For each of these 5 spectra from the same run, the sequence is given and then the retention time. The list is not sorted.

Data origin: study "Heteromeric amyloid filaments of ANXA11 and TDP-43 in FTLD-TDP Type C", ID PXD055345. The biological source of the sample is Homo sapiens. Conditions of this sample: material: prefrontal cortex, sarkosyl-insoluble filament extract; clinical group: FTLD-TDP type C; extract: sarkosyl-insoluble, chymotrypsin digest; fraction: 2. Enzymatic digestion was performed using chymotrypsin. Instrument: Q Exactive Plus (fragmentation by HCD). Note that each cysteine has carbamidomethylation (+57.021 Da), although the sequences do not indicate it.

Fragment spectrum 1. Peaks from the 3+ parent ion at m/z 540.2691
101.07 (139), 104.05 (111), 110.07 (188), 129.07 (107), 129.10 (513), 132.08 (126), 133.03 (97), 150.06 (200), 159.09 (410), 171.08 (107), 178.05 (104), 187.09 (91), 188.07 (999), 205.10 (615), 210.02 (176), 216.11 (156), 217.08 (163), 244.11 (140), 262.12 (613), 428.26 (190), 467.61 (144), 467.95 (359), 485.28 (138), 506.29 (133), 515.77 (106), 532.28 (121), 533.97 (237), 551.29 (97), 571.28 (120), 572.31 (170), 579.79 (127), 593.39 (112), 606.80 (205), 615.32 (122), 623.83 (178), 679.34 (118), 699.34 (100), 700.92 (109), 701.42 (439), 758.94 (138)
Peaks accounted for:
| m/z | ion |
|---|---|
| 205.10 | y1 |
| 262.12 | y2 |
| 159.09 | immonium W |
| 606.80 | b13-17^2 |
| 428.26 | b4 |
| 572.31 | b6 |
| 244.11 | y2-18 |
| 101.07 | immonium Q |
| 485.28 | b5 |
| 579.79 | b12^2 |
| 615.32 | b13^2 |
| 571.28 | b12-17^2 |
| 679.34 | b14^2 |
| 515.77 | b10^2 |
| 699.34 | b15-17^2 |
| 551.29 | b11^2 |
| 187.09 | y1-18 |
Best hit: RATVGSKSENAGAQGW 0.99
Eluted at 26.0 min

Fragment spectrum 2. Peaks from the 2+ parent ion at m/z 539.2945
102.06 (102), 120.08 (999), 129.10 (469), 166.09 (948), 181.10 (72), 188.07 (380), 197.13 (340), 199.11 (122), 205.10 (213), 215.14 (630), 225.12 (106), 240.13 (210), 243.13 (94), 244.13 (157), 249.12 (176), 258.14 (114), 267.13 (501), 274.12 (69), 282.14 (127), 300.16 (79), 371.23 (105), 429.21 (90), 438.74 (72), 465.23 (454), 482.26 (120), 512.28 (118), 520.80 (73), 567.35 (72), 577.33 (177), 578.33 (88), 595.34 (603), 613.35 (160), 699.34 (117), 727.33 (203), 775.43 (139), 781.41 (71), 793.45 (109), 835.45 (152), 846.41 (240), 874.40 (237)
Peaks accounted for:
| m/z | ion |
|---|---|
| 120.08 | immonium F |
| 166.09 | y1 |
| 215.14 | a2 |
| 595.34 | b5-18 |
| 267.13 | y2 |
| 465.23 | y4 |
| 240.13 | internal EK-18 |
| 249.12 | y2-18 |
| 613.35 | b5 |
| 835.45 | y7 |
| 282.14 | internal PTT-18 |
| 199.11 | internal PT |
| 482.26 | b4-18 |
| 258.14 | internal EK |
| 793.45 | b7-18 |
| 225.12 | b2-18 |
| 371.23 | internal IEK |
| 102.06 | a1 |
| 243.13 | b2 |
| 300.16 | internal PTT |
| 181.10 | internal PT-18 |
Best hit: EIEKIPTTF 0.99
Eluted at 73.5 min

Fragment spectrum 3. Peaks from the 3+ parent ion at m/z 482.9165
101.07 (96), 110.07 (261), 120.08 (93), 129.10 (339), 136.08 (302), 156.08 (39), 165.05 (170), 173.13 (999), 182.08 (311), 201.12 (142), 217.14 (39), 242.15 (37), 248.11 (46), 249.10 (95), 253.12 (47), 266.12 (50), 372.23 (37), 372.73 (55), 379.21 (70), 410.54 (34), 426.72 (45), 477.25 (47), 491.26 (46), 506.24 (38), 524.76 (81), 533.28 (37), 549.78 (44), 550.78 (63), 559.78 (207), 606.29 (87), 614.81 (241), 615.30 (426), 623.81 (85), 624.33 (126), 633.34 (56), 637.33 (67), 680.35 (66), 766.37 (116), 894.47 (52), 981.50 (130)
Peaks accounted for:
| m/z | ion |
|---|---|
| 173.13 | a2 |
| 615.30 | y10-17^2 |
| 182.08 | y1 |
| 136.08 | immonium Y |
| 110.07 | immonium H |
| 614.81 | y10-18^2 |
| 559.78 | y9^2 |
| 201.12 | b2 |
| 981.50 | y8 |
| 624.33 | b11-18^2 |
| 766.37 | y6 |
| 101.07 | immonium Q |
| 623.81 | y10^2 |
| 379.21 | internal LQH |
| 637.33 | y5 |
| 680.35 | y11^2 |
| 550.78 | y9-18^2 |
| 633.34 | b11^2 |
| 894.47 | y7 |
| 266.12 | internal QH |
| 477.25 | precursor-17^3 |
| 253.12 | y2 |
| 491.26 | y8^2 |
| 242.15 | internal LQ |
Best hit: SLQHSKEDRLAY 0.99
Eluted at 24.0 min

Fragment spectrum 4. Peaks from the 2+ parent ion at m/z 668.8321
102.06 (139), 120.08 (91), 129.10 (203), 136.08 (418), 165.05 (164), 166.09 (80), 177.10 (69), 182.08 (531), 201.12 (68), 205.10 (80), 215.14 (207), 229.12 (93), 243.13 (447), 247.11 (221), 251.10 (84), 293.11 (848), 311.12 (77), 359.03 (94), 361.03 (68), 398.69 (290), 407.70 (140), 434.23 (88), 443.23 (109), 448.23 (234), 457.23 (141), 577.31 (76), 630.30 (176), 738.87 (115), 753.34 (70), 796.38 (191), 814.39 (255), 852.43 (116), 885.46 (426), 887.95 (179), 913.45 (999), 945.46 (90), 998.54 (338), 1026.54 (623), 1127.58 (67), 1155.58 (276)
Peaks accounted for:
| m/z | ion |
|---|---|
| 913.45 | b8 |
| 293.11 | y2-18 |
| 1026.54 | b9 |
| 182.08 | y1 |
| 243.13 | internal LE |
| 885.46 | a8 |
| 136.08 | immonium Y |
| 998.54 | a9 |
| 398.69 | b7-18^2 |
| 1155.58 | b10 |
| 814.39 | b7 |
| 448.23 | b8-18^2 |
| 215.14 | internal LE-28 |
| 796.38 | b7-18 |
| 630.30 | b5 |
| 457.23 | b8^2 |
| 407.70 | b7^2 |
| 102.06 | immonium E |
| 311.12 | y2 |
| 1127.58 | a10 |
Best hit: ALRECPSVLEY 0.99
Eluted at 66.6 min

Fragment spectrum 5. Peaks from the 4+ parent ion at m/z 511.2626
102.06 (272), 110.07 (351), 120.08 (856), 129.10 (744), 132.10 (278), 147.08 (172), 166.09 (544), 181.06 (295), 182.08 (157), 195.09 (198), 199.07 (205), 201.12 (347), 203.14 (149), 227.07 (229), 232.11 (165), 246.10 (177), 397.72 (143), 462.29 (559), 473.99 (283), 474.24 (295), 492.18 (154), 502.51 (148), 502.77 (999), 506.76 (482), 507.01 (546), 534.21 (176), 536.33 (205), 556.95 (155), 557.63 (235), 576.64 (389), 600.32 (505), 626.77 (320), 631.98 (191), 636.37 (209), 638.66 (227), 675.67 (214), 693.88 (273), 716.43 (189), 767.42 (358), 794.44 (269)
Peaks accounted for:
| m/z | ion |
|---|---|
| 120.08 | immonium F |
| 507.01 | precursor-17^4 |
| 600.32 | y16^3 |
| 506.76 | precursor-18^4 |
| 576.64 | y15^3 |
| 767.42 | y13^2 |
| 110.07 | immonium H |
| 132.10 | y1 |
| 693.88 | y12^2 |
| 102.06 | immonium E |
| 557.63 | y14^3 |
| 227.07 | b2-17 |
| 638.66 | y17^3 |
| 636.37 | y11^2 |
| 536.33 | y9^2 |
| 195.09 | internal GH |
| 716.43 | y6 |
| 246.10 | b5-18^2 |
| 534.21 | b10-18^2 |
| 492.18 | b5-17 |
| 203.14 | y2 |
Best hit: QDAGHFDAENIKKKQEAL 0.99
Eluted at 38.3 min